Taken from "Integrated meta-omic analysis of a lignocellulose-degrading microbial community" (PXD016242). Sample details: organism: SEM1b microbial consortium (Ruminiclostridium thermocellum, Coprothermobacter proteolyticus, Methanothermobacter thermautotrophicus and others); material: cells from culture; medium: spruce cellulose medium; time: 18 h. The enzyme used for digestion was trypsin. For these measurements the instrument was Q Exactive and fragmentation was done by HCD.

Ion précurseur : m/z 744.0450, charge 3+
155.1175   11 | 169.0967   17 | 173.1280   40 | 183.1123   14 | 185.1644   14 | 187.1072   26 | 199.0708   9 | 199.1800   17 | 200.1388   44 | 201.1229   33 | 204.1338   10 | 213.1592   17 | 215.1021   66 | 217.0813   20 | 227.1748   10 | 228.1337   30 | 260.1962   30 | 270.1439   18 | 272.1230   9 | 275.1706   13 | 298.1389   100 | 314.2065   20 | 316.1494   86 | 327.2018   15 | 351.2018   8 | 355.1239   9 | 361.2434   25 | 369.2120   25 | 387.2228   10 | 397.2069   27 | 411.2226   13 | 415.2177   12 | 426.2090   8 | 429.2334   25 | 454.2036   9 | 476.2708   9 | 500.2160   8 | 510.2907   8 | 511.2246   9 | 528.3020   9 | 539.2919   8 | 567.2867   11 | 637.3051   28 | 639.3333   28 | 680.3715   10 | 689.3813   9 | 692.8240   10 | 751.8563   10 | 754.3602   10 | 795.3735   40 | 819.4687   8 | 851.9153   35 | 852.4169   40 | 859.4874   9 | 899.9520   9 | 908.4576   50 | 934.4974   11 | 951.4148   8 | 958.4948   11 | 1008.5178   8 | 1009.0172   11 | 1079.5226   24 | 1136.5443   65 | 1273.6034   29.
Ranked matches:
1) VDTVLISTQHGPEVDYDTIK [0.99]
Modified residues: none | Calculated monoisotopic mass: 2229.1165 Da | Error: -1.5 ppm | Explained intensity: 76% | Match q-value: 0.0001 | Observed mass: 2229.113 Da | Stretches of unproven order: V1-D2, T8-Q9, P12-V14, I19-K20
Ion assignments:
260.1962 → y2
361.2434 → y3
476.2708 → y4
639.3333 → y5
754.3602 → y6
1079.5226 → y9
1136.5443 → y10
1273.6034 → y11
637.3051 → y11^2
751.8563 → y13^2
795.3735 → y14^2
851.9153 → y15^2
908.4576 → y16^2
1008.5178 → y18^2
215.1021 → b2
316.1494 → b3
415.2177 → b4
528.3020 → b5
692.8240 → y12-17^2
899.9520 → y16-17^2
298.1389 → b3-18
397.2069 → b4-18
510.2907 → b5-18
187.1072 → a2
387.2228 → a4
173.1280 → TV-28 internal
183.1123 → TV-18 internal
185.1644 → VL-28 internal
199.0708 → DT-18 internal
199.1800 → LI-28 internal
201.1229 → TV internal
213.1592 → VL internal
217.0813 → DT internal
227.1748 → LI internal
314.2065 → TVL internal
429.2334 → DTVL internal
454.2036 → STQH internal
852.4169 → y15^2 M+1
1009.0172 → y18^2 M+1